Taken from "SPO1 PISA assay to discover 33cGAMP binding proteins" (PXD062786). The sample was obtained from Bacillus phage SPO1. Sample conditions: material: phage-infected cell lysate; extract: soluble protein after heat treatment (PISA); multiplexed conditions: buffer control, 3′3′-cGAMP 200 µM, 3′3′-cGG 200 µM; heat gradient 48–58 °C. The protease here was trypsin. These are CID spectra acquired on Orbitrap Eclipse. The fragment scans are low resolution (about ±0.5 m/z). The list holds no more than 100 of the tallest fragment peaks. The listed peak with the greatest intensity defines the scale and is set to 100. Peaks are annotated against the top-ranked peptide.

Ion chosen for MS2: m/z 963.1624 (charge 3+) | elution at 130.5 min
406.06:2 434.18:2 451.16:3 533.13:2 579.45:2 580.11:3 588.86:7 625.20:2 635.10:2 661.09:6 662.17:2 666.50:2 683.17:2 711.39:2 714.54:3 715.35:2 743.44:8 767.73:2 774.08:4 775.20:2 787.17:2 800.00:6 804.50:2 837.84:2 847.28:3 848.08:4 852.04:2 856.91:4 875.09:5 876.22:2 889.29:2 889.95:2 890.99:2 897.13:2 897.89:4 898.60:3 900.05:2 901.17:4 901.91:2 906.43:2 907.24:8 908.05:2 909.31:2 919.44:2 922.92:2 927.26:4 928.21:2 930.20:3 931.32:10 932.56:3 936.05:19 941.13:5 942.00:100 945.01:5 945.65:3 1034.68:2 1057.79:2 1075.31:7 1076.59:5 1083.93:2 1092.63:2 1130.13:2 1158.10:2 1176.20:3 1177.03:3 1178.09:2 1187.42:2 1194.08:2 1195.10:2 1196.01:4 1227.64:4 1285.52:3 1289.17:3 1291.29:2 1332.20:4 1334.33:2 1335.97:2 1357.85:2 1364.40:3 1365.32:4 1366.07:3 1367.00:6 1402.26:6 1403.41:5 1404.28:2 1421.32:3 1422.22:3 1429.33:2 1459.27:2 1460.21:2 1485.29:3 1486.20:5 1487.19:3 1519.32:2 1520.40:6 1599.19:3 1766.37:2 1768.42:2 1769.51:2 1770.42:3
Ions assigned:
m/z 406.06: a1
m/z 434.18: b1
m/z 533.13: b2
m/z 661.09: b3
m/z 662.17: b3 isotope
m/z 1227.64: y23 2+
Best hit: [TMTpro]-EVQIGEDTIIGPHTEIM[Oxidation]NSAIGSR
Probability correct: 99%
Modified residues: a TMTpro tag on the N-terminus and oxidation on M17
Theoretical neutral mass: 2886.4718 Da
Explained intensity: 4%
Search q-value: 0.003
Peptide ends: one end was not made by the enzyme